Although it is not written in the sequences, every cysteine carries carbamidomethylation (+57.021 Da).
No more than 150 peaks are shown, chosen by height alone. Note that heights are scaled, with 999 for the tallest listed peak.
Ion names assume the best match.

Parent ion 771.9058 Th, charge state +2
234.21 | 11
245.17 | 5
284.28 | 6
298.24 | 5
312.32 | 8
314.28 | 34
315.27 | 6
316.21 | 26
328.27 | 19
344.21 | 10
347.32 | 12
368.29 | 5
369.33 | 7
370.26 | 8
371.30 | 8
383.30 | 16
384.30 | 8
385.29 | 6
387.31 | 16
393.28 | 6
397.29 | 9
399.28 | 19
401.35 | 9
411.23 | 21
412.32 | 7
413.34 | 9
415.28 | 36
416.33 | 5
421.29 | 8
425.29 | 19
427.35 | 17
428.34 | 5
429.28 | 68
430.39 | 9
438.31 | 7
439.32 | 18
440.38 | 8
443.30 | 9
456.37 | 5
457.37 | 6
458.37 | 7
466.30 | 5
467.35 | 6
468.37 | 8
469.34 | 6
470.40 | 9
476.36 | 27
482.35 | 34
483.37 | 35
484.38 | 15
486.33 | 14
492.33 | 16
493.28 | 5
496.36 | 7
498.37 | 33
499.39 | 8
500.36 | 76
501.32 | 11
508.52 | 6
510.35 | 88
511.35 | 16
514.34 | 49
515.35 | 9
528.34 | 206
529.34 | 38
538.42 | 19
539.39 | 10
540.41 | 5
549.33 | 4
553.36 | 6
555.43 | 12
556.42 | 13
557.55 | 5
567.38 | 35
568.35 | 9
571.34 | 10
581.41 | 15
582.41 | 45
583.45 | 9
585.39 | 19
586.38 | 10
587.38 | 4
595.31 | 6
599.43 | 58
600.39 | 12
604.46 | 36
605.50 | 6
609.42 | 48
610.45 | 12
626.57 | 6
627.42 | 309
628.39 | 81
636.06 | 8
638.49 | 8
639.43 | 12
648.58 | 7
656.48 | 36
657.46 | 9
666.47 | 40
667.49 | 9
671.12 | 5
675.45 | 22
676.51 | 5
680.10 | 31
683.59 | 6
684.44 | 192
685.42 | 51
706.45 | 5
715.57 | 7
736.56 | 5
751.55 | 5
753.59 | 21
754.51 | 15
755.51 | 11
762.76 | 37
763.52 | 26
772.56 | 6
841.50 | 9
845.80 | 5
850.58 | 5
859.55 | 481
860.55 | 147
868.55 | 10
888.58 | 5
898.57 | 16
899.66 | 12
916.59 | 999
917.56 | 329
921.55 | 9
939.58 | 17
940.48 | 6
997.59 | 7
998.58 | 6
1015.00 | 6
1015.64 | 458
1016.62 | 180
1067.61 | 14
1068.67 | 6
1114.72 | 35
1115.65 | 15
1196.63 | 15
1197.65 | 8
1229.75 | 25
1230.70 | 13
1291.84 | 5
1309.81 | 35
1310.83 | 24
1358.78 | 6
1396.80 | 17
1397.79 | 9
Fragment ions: {"476.36": "y4", "604.46": "y5", "675.45": "y6", "859.55": "y8", "916.59": "y9", "1015.64": "y10", "1114.72": "y11", "1229.75": "y12", "680.10": "y13^2+", "314.28": "b3", "429.28": "b4", "528.34": "b5", "627.42": "b6", "684.44": "b7", "1309.81": "b13", "411.23": "b4-H2O", "510.35": "b5-H2O", "609.42": "b6-H2O", "666.47": "b7-H2O", "500.36": "a5", "599.43": "a6", "656.48": "a7", "753.59": "a8", "412.32": "b4-H2O iso1", "430.39": "b4 iso1", "511.35": "b5-H2O iso1", "529.34": "b5 iso1", "605.50": "y5 iso1", "610.45": "b6-H2O iso1", "628.39": "b6 iso1", "667.49": "b7-H2O iso1", "676.51": "y6 iso1", "685.42": "b7 iso1", "860.55": "y8 iso1", "917.56": "y9 iso1", "1016.62": "y10 iso1", "1115.65": "y11 iso1", "1230.70": "y12 iso1", "1310.83": "b13 iso1"}
Best candidate: LAEDVVGPSAQELSK
Certainty: very strong
Also possible: none
Molecular formula: C66H111N17O25; Calculated mass: 1541.7937 Da; Cleavages seen: 10 of 14; Precursor neutral mass: 1541.797 Da; Stretches of unproven order: L1-A2, P8-S9, E12-L13, S14-K15

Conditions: Source species: Cutibacterium granulosum DSM 20700. The digest was prepared with trypsin. The spectra come from Orbitrap Fusion Lumos, and fragmentation was by CID. Expect fragment mass errors of up to 0.5 m/z.